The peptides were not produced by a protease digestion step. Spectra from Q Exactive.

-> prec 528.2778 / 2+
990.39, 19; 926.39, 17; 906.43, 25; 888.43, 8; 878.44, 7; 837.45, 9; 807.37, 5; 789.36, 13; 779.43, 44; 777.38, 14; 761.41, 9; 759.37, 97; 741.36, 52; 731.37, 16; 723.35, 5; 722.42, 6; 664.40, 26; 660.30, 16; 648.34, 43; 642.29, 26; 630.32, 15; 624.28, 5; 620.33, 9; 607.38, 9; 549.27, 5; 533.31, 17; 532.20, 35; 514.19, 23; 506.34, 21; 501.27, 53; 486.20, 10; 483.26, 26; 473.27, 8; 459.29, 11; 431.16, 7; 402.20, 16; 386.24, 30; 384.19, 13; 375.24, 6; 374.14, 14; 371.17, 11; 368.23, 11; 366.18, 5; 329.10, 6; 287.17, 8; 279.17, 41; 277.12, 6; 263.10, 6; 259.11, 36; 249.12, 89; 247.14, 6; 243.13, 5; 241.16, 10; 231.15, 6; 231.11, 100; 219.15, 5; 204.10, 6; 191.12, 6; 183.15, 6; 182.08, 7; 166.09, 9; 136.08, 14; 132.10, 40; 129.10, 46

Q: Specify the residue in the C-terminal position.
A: Leucine or isoleucine, symbol L/I.

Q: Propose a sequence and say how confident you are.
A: EFDGTKVFL
Confidence: 99%

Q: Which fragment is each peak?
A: 132.10 (y1) | 279.17 (y2) | 506.34 (y4) | 607.38 (y5) | 664.40 (y6) | 779.43 (y7) | 277.12 (b2) | 777.38 (b7) | 761.41 (y7-H2O) | 259.11 (b2-H2O) | 374.14 (b3-H2O) | 431.16 (b4-H2O) | 532.20 (b5-H2O) | 660.30 (b6-H2O) | 759.37 (b7-H2O) | 906.43 (b8-H2O) | 249.12 (a2) | 219.15 (internal-VF-CO) | 247.14 (internal-VF) | 263.10 (internal-FD) | 287.17 (internal-GTK) | 375.24 (internal-KVF) | 386.24 (internal-GTKV) | 402.20 (internal-DGTK)